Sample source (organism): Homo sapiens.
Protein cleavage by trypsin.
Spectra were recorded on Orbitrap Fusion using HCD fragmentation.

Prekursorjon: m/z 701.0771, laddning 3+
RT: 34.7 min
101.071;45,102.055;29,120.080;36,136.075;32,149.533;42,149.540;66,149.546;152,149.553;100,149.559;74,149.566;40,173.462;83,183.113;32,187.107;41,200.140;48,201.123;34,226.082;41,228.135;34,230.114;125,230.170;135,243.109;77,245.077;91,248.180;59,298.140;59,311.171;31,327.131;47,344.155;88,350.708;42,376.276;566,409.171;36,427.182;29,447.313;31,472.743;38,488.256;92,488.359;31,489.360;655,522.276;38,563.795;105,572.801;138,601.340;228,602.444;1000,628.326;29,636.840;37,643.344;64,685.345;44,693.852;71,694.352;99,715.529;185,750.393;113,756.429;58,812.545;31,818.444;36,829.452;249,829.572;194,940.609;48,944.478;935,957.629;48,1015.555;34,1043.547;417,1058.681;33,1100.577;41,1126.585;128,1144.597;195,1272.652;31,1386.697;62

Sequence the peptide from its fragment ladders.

The 3+ precursor ion, m/z 701.0771, has neutral mass 2100.209 Da.

Beginning at water plus a proton (19.018), read the y ions from the C-terminus:
y1 376.276: +357.258 = K(+229.16)
y2 489.360: +113.084 = L/I
y3 602.444: +113.084 = L/I
y4 715.529: +113.085 = L/I
y5 829.572: +114.043 = N
y6 957.629: +128.057 = Q
y7 1058.681: +101.052 = T
Difference between MH+ and the last y ion: 1042.54 = a gap, not read here

b series read N-terminus first; origin at a proton (1.007):
b2 488.256: +487.249 = a gap consistent with E + E, after taking off the terminal +229.16
b3 601.340: +113.084 = L/I
b5 829.452: +228.112 = perhaps D + L/I, or E + V, or M + P (order unknown)
b6 944.478: +115.026 = D
b7 1043.547: +99.069 = V
b8 1144.597: +101.050 = T
b9 1272.652: +128.055 = Q
b10 1386.697: +114.045 = N

So far the sequence reads <gap 487.249>L<gap 228.112>DVTQNLLLK(tmt), with masses in place of the unread parts. Leu and Ile weigh the same, so both are written L.

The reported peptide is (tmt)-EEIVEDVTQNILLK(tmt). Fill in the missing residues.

The gap of 487.249 is (tmt)-EE, calculated 487.248.
The gap of 228.112 is VE, calculated 228.111.
Total: 2100.208 Da calculated, 2100.209 Da from the precursor.

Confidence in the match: very high, 99%
Labelled peaks: 602.444 -> y3 | 944.478 -> b6 | 489.360 -> y2 | 376.276 -> y1 | 1043.547 -> b7 | 829.452 -> b5 | 601.340 -> b3 | 1144.597 -> b8 | 829.572 -> y5 | 715.529 -> y4 | 230.170 -> tag ion | 1126.585 -> b8-H2O | 230.114 -> TQ internal | 488.256 -> b2 | 245.077 -> ED internal | 344.155 -> TQN internal | 243.109 -> QN internal | 1386.697 -> b10 | 940.609 -> y6-NH3 | 200.140 -> NI-CO internal | 957.629 -> y6 | 101.071 -> imm. Q | 201.123 -> VT internal | 228.135 -> NI internal | 1015.555 -> a7 | 1058.681 -> y7 | 183.113 -> VT-H2O internal | 812.545 -> y5-NH3 | 1272.652 -> b9 | 102.055 -> imm. E